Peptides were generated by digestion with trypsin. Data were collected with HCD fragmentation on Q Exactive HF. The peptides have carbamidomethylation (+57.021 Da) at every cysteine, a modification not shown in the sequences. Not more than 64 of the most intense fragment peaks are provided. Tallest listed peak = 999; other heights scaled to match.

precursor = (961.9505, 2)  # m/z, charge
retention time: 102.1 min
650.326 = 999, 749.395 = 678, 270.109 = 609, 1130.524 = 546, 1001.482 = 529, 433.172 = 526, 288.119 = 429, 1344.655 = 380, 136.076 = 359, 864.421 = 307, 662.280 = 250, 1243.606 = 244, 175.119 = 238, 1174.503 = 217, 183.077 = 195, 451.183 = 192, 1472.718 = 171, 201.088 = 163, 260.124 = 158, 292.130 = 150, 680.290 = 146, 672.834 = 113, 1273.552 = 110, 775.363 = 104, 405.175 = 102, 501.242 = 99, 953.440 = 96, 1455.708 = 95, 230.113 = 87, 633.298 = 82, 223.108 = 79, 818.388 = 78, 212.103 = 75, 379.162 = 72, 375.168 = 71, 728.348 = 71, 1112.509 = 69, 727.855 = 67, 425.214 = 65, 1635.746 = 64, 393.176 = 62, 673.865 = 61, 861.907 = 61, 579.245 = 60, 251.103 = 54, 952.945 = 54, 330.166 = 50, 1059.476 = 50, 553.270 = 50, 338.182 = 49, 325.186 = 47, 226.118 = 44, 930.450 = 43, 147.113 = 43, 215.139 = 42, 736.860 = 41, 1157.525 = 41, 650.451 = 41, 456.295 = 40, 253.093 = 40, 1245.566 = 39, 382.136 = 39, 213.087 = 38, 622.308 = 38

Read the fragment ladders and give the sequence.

For precursor m/z 961.9505 and charge 2+: neutral mass 1921.886 Da.

From the C-terminus, the y series, with water plus one proton (19.018) as its origin:
y1 175.119: +156.101 = R
y2 338.182: +163.063 = Y
y3 425.214: +87.032 = S
y4 553.270: +128.056 = Q
y5 650.326: +97.056 = P
y6 749.395: +99.069 = V
y7 864.421: +115.026 = D
y8 1001.482: +137.061 = H
y9 1130.524: +129.042 = E
y10 1243.606: +113.082 = L/I
y11 1344.655: +101.049 = T
y12 1472.718: +128.063 = Q
Interval from the last y ion to the full peptide (MH+): 450.18 = residues left unassigned

b ions: N-terminus first, starting mass one proton (1.007):
b2 201.088: +200.081 = a gap consistent with A + E
b3 288.119: +87.031 = S
b4 451.183: +163.064 = Y
b5 579.245: +128.062 = Q
b6 680.290: +101.045 = T
b 1059.476: +379.186 = residues left unassigned
b 1174.503: +115.027 = D

Sequence with mass gaps: <gap 200.081>SYQTLEHDVPQSYR. Any L could be I.

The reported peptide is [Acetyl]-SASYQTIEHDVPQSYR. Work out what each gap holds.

[Acetyl]-SA accounts for the 200.081 gap (calc. 200.080).
Its calculated mass is 1921.881 Da, and the precursor gives 1921.886.

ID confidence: near certain
Peak identities: 650.326 -> y(5); 749.395 -> y(6); 270.109 -> b(3)-H2O; 1130.524 -> y(9); 1001.482 -> y(8); 433.172 -> b(4)-H2O; 288.119 -> b(3); 1344.655 -> y(11); 136.076 -> Y immonium; 864.421 -> y(7); 662.280 -> b(6)-H2O; 1243.606 -> y(10); 175.119 -> y(1); 1174.503 -> b(10); 183.077 -> b(2)-H2O; 451.183 -> b(4); 1472.718 -> y(12); 201.088 -> b(2); 260.124 -> a(3); 292.130 -> internal YQ; 680.290 -> b(6); 672.834 -> y(11)^2; 775.363 -> b(7)-H2O; 501.242 -> y(8)^2; 953.440 -> precursor-NH3^2; 230.113 -> internal QT; 633.298 -> y(5)-NH3; 223.108 -> internal SY-CO; 818.388 -> y(13)^2; 212.103 -> internal QT-H2O; 379.162 -> internal SYQ; 375.168 -> internal YQT-H2O; 728.348 -> y(12)-NH3^2; 1112.509 -> y(9)-H2O; 727.855 -> y(12)-H2O^2; 425.214 -> y(3); 393.176 -> internal YQT; 861.907 -> y(14)^2; 579.245 -> b(5); 251.103 -> internal SY; 952.945 -> precursor-H2O^2; 1059.476 -> b(9); 553.270 -> y(4); 338.182 -> y(2); 325.186 -> internal VPQ; 226.118 -> internal PQ; 215.139 -> internal TI; 736.860 -> y(12)^2; 253.093 -> internal HD; 382.136 -> internal EHD; 622.308 -> y(10)^2